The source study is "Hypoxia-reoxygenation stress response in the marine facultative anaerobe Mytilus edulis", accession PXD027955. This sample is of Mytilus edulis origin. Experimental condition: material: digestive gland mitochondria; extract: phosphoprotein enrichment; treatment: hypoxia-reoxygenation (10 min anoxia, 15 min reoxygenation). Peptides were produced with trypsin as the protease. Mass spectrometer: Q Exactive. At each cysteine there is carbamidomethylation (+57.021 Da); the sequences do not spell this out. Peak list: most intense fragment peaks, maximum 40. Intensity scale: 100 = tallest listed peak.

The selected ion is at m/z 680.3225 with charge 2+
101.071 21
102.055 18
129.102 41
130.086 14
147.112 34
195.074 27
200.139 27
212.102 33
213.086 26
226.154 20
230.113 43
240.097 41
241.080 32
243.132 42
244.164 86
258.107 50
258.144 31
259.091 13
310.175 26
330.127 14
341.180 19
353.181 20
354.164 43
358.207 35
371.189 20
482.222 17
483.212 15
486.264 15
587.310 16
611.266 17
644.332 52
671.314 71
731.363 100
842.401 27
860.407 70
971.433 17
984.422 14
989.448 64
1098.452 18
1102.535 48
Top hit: QELEESGTQNPK
Confidence: confident
Not ruled out: n/a
PTMs: none; Chemical formula: C55H90N16O24; Calculated mass: 1358.6314 Da; Error: -0.7 ppm; Species: Mytilus edulis; Observed mass: 1358.630 Da
Marked peaks: 731.363 = y7, 244.164 = y2, 671.314 = parent-H2O 2+, 860.407 = y8, 989.448 = y9, 644.332 = y6, 258.107 = b2, 1102.535 = y10, 230.113 = a2, 354.164 = b3-NH3, 243.132 = int EL, 240.097 = b2-H2O, 129.102 = y1-H2O, 358.207 = y3, 147.112 = y1, 212.102 = int NP, 241.080 = b2-NH3, 842.401 = y8-H2O, 101.071 = a1, 353.181 = b3-H2O, 226.154 = y2-H2O, 371.189 = b3, 341.180 = y3-NH3, 102.055 = immonium E, 482.222 = b4-H2O, 611.266 = b5-H2O, 971.433 = y9-H2O, 587.310 = y5, 486.264 = y4, 130.086 = y1-NH3, 984.422 = b9-H2O, 259.091 = int EE